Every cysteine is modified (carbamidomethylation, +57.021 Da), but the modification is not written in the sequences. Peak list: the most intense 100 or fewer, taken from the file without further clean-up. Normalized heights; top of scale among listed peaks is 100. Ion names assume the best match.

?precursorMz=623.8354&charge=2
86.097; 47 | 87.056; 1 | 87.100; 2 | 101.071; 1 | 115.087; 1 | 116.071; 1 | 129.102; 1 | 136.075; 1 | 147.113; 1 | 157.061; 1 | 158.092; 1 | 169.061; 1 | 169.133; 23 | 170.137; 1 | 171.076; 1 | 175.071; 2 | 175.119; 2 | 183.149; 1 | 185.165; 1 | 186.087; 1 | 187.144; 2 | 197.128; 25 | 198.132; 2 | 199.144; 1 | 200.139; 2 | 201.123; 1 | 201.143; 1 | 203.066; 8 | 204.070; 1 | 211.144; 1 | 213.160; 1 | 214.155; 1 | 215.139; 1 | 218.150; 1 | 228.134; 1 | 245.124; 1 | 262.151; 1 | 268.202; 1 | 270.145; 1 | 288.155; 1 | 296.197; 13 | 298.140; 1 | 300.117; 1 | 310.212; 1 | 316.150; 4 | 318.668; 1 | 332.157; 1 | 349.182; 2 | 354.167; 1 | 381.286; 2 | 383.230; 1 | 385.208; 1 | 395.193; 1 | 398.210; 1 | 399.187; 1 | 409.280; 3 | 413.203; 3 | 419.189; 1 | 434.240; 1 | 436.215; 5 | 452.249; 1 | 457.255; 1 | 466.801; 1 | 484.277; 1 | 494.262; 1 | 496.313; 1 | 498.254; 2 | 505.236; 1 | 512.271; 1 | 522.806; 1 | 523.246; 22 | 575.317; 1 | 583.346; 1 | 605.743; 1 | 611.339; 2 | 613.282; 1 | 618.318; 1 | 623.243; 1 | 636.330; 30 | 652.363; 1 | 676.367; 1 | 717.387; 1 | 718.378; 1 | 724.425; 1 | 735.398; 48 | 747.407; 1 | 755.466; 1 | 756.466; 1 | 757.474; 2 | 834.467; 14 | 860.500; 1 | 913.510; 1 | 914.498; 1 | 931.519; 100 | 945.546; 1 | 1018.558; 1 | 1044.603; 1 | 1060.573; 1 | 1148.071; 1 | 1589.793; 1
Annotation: 175.119 y1, 262.151 y2, 349.182 y3, 436.215 y4, 523.246 y5, 636.330 y6, 318.668 y6^2, 735.398 y7, 834.467 y8, 931.519 y9, 1044.603 y10, 522.806 y10^2, 203.066 b2, 316.150 b3, 413.203 b4, 512.271 b5, 611.339 b6, 724.425 b7, 158.092 y1-17, 245.124 y2-17, 332.157 y3-17, 419.189 y4-17, 505.236 y5-18, 618.318 y6-18, 717.387 y7-18, 718.378 y7-17, 913.510 y9-18, 914.498 y9-17, 457.255 y9-18^2, 298.140 b3-18, 395.193 b4-18, 494.262 b5-18, 175.071 a2, 288.155 a3, 385.208 a4, 484.277 a5, 583.346 a6, 169.133 internal PV-28, 183.149 internal IP-28, 185.165 internal VL-28, 197.128 internal PV, 199.144 internal VV, 201.123 internal LS, 211.144 internal IP, 213.160 internal VL, 296.197 internal PVV, 310.212 internal IPV, 409.280 internal IPVV, 496.313 internal PVVLS, 86.097 Imm-L/I, 87.100 Imm-L/I isotope, 170.137 internal PV-28 isotope, 198.132 internal PV isotope, 204.070 b2 isotope
Call: SDIPVVLSSSSR
Confidence in the match: almost certain, 99%
Also possible: nothing close
PTMs: none; Chemical formula: C52H91N15O20; Calculated monoisotopic mass: 1245.6565 Da; Precursor error: -0.2 ppm; Matched intensity: 93%; Bond coverage: 10 of 11; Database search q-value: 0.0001; From protein: Uncharacterized protein (NCAV_1336, A0A2K5AS89); Protein's organism: Candidatus Nitrosocaldus; Observed mass: 1245.656 Da; Order taken from the database: S1-D2

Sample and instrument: Organism of origin: Candidatus Nitrosocaldus cavascurensis. The study investigates the subunit composition of the archaeal ammonia monooxygenase (AMO) complex using blue-native PAGE complexome profiling of membrane protein complexes. This dataset covers the thermophilic ammonia-oxidizing archaeon Nitrosocaldus cavascurensis, grown as a bioreactor batch culture; selected gel bands from one membrane preparation were analysed by mass spectrometry. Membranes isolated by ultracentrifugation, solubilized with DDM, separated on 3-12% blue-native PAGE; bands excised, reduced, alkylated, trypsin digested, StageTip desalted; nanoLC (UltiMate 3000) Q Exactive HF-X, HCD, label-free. Experimental condition: material: cell membrane fraction; medium: freshwater medium with 1 mM ammonium chloride and 1 mM pyruvate; setting: bioreactor batch culture at 68 °C, pH 7.0; extract: n-dodecyl-beta-D-maltoside solubilized membrane proteins, blue-native PAGE gel bands. Cleaved with trypsin. Note that fragments of known charge are reported as if singly charged.